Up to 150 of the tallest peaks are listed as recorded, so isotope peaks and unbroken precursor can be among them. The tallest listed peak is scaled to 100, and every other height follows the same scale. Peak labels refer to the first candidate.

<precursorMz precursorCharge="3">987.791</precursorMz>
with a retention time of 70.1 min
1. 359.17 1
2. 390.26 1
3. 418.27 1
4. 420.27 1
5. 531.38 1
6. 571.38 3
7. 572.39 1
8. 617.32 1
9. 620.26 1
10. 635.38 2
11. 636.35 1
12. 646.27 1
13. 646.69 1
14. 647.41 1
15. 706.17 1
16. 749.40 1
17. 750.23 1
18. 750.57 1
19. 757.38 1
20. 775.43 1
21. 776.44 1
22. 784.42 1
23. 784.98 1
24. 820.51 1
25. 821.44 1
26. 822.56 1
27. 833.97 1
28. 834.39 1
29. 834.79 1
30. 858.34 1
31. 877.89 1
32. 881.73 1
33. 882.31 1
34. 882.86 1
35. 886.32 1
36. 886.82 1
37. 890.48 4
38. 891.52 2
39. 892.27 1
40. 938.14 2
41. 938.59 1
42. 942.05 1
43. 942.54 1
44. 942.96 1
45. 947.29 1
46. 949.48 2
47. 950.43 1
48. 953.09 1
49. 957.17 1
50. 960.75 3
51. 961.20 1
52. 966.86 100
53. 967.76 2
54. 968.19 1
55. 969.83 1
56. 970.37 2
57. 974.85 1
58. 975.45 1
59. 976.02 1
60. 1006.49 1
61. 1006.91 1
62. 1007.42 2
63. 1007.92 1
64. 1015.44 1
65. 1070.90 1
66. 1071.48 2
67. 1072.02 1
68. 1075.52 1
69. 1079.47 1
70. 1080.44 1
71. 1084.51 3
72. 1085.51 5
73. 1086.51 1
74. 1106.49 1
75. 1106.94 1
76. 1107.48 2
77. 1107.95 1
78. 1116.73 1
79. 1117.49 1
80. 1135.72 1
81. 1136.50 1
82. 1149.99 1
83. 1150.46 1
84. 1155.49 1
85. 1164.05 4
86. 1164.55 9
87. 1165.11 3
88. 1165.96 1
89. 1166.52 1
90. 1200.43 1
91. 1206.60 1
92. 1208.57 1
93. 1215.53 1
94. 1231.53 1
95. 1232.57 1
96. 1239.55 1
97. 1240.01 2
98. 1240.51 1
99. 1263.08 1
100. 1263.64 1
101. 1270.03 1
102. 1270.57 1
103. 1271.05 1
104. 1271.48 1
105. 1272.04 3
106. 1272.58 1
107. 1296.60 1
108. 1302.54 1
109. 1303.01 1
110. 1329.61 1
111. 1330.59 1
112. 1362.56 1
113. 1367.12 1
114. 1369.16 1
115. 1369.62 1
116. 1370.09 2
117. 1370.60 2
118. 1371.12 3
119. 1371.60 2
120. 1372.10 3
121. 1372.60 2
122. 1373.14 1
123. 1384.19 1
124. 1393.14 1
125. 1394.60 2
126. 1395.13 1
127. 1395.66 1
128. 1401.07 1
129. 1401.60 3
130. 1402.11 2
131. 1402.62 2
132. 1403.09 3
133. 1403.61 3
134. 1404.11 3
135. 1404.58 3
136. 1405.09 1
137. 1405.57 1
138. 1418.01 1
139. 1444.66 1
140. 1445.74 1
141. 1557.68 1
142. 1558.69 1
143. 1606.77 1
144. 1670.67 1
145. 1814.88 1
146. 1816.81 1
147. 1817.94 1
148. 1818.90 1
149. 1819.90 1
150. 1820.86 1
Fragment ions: y5 635.38, y22(2+) 1272.04, b18(2+) 1164.05, y5 M+1 636.35
Best candidate: [TMTpro]-DLSEAEGERFEVSEEEADM[Oxidation]ELAR (90%)
PTMs: a TMTpro tag on the N-terminus and oxidation on M19
Backbone bonds with an ion: 2 of 22
Organism: Streptomyces formicae

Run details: Sample source (organism): Streptomyces formicae. Recorded for this sample: material: whole-cell biomass; medium: SFM agar; time: 5 days growth. Enzymatic digestion was performed using trypsin. The mass spectrometer used was Orbitrap Eclipse, with CID as the fragmentation method. The fragment scans are low resolution (about ±0.5 m/z).